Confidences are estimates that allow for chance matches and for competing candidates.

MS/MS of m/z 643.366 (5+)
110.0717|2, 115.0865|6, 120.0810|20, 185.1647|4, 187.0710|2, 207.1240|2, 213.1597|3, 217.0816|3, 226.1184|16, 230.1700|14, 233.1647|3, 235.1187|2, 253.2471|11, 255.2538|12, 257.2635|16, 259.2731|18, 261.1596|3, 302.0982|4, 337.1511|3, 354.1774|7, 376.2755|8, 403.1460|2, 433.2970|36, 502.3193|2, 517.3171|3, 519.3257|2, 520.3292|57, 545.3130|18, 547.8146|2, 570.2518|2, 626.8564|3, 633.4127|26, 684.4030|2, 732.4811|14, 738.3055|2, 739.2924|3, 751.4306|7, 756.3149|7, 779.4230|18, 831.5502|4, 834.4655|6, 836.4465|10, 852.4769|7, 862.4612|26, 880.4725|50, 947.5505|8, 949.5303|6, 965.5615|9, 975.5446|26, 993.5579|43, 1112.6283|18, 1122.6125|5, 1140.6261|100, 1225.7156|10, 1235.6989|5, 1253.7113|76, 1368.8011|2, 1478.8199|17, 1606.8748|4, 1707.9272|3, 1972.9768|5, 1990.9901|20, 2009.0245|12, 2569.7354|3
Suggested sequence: (+229.16)-SK(+100.02)PHTIFLPQQTDADFILVVLSGK(+229.16)
Probability correct: 90%
Other possibilities: n/a
Calculated monoisotopic mass: 3211.7898 Da
Explained intensity: 85%
Bonds covered: 16 of 23
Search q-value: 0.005
Order taken from the database: S1-K2, P3-H4, P9-Q10, D13-D15, F16-L18
What each peak is: [(1140.6261, "b_7"), (1253.7113, "b_8"), (520.3292, "y_3"), (880.4725, "b_5"), (993.5579, "b_6"), (433.2970, "y_2"), (633.4127, "y_4"), (862.4612, "b_5-18"), (975.5446, "b_6-18"), (1990.9901, "b_15-18"), (120.0810, "imm(F)"), (1112.6283, "a_7"), (779.4230, "b_4"), (545.3130, "b_2"), (1478.8199, "b_10"), (226.1184, "PQ internal"), (732.4811, "y_5"), (230.1700, "tag ion"), (2009.0245, "b_15"), (1225.7156, "a_8"), (965.5615, "a_6"), (376.2755, "y_1"), (852.4769, "a_5"), (354.1774, "PQQ internal"), (751.4306, "a_4"), (1235.6989, "b_8-18"), (1122.6125, "b_7-18"), (302.0982, "DAD internal"), (185.1647, "LV-28 internal"), (1606.8748, "b_11"), (831.5502, "y_6"), (217.0816, "TD internal"), (517.3171, "a_2"), (213.1597, "LV internal"), (233.1647, "IF-28 internal"), (1707.9272, "b_12"), (261.1596, "IF internal"), (403.1460, "TDAD internal"), (187.0710, "DA internal"), (235.1187, "PH internal"), (207.1240, "PH-28 internal"), (502.3193, "y_3-18"), (570.2518, "PQQTD internal"), (110.0717, "imm(H)")]

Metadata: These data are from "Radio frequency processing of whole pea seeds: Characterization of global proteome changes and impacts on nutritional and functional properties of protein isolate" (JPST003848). Derived from Lathyrus oleraceus subsp. oleraceus. Sample conditions: material: seed protein isolate. Digestion enzyme: trypsin. Acquisition instrument: Q Exactive.